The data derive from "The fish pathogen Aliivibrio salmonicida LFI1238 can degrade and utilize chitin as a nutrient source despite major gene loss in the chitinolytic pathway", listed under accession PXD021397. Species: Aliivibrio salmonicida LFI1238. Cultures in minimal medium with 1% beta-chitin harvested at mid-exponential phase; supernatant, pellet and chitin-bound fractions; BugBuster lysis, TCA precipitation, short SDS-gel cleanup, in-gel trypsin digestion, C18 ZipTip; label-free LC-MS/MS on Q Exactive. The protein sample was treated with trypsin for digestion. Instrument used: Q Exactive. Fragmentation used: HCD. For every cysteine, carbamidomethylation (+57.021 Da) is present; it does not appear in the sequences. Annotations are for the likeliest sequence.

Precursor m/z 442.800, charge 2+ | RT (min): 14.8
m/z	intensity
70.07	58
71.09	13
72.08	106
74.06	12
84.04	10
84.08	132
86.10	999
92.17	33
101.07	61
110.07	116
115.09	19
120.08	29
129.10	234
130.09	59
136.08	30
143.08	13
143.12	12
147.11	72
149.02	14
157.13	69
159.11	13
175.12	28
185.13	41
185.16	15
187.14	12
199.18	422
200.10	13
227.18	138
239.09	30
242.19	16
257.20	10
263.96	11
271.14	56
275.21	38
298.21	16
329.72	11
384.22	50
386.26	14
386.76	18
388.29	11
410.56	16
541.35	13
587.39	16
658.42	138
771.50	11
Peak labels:
ion	m/z
y1	147.11
y2	275.21
y3	388.29
y5	587.39
y6	658.42
y6 2+	329.72
y7	771.50
y7 2+	386.26
b2	227.18
b3	298.21
y1-H2O	129.10
y1-NH3	130.09
y2-H2O	257.20
a2	199.18
int AA-CO	115.09
int AA	143.08
int LA-CO	157.13
int LA	185.13
int AQ	200.10
int LK	242.19
int AAQ	271.14
int LAAQ	384.22
Q-NH3 immonium	84.04
K-NH3 immonium	84.08
L/I immonium	86.10
Q immonium	101.07
Plausible peptides:
1) LLAAQLKK [high, 99%]
Mods: none
Elemental formula: C41H77N11O10
Share of listed intensity explained: 82%
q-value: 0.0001
Observed mass: 883.585 Da
Order not fixed by the main ion series: A4-Q5